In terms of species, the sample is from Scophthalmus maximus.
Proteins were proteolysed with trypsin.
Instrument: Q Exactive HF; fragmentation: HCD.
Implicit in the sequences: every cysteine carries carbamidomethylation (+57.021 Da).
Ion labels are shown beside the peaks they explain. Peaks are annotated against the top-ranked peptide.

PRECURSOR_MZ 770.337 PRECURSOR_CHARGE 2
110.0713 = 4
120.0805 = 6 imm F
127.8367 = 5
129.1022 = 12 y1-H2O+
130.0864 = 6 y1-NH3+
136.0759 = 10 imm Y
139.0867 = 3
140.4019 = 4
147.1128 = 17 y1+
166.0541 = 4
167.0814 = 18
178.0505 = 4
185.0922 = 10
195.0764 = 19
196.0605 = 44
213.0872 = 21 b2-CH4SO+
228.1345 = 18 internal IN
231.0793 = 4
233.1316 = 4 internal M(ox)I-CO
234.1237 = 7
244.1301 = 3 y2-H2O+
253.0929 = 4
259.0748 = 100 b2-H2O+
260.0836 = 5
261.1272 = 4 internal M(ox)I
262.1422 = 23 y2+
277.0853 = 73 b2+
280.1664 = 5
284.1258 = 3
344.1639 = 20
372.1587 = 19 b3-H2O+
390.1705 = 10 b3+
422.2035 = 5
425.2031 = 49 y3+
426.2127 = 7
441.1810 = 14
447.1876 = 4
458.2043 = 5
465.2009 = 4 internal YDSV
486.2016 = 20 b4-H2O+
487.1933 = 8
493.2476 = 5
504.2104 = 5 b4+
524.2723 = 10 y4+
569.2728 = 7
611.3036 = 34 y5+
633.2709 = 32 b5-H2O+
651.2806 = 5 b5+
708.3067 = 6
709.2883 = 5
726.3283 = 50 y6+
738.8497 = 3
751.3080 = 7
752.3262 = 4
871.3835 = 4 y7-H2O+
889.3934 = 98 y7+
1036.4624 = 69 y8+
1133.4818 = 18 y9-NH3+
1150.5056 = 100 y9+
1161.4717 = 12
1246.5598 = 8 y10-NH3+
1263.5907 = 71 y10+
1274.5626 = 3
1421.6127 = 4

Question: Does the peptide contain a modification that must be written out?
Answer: Yes, the following: oxidation on M2.

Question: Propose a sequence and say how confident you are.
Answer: EM(ox)INFYDSVYDK, 0.99

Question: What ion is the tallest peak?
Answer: Peak at m/z 259.0748, assigned b2-H2O+: the first 2 residues (EM), charge 1+ after loss of water.